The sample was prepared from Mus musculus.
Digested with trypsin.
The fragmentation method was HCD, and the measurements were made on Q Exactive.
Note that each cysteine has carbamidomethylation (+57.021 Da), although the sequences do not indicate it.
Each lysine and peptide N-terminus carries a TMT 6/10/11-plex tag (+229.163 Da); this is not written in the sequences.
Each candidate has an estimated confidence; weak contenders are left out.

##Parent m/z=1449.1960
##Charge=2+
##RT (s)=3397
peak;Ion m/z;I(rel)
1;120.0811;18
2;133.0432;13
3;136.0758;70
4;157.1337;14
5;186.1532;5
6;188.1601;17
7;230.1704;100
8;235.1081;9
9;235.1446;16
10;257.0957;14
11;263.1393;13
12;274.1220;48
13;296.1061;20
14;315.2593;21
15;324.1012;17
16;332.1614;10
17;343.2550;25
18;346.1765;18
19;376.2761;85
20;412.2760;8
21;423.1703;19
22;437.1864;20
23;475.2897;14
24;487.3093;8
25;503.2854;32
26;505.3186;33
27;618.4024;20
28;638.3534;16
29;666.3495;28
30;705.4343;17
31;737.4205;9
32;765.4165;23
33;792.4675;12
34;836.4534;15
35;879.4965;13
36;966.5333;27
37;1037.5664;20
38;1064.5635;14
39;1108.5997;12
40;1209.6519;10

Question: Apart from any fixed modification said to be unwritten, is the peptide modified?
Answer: Yes, the peptide is modified: oxidation on M11.

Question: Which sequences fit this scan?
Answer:
- CYVALDFENEM[Oxidation]ATAASSSSLEK | 98%

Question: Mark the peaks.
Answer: 230.1704 = whole tag | 376.2761 = y1 | 136.0758 = immonium Y | 505.3186 = y2 | 966.5333 = y7 | 618.4024 = y3 | 1037.5664 = y8 | 120.0811 = immonium F | 705.4343 = y4 | 836.4534 = b5 | 133.0432 = immonium C(cam) | 879.4965 = y6 | 1108.5997 = y9 | 792.4675 = y5 | 1209.6519 = y10 | 487.3093 = y2-H2O